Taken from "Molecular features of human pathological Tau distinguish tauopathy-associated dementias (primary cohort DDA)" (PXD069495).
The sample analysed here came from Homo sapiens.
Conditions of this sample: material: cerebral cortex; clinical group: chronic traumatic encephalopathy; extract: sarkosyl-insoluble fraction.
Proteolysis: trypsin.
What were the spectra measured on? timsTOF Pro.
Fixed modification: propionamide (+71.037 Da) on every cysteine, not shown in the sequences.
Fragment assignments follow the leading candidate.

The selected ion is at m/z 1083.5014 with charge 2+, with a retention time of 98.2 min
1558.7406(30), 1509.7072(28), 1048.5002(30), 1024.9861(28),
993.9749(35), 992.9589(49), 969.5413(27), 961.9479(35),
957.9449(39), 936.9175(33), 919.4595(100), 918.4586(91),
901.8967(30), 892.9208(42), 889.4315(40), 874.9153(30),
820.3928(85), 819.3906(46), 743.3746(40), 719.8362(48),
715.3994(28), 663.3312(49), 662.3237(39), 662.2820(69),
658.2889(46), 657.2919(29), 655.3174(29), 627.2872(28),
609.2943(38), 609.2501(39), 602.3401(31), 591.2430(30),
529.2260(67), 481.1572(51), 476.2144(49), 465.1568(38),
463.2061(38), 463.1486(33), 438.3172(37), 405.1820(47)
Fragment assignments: 529.2260: y4, 657.2919: y5, 481.1572: b4, 609.2501: b5, 819.3906: b7, 918.4586: b8, 662.3237: b11(2+), 719.8362: b12(2+), 1509.7072: b13, 892.9208: b15(2+), 992.9589: b17(2+), 463.1486: b4-H2O, 591.2430: b5-H2O, 476.2144: int. AQFE, 715.3994: int. PIVEYI, 919.4595: b8+i
Putative peptide: DDSYKPIVEYIDAQFEAY - very high, 99%
Molecular formula: C100H140N20O34
Monoisotopic mass: 2164.9841 Da
Mass error: +1.9 ppm
Backbone bonds with an ion: 10 of 17
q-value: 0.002
Cleavage: one end was not made by the enzyme
Order not fixed by the main ion series: D1-Y4, P6-I7, E9-I11, E16-A17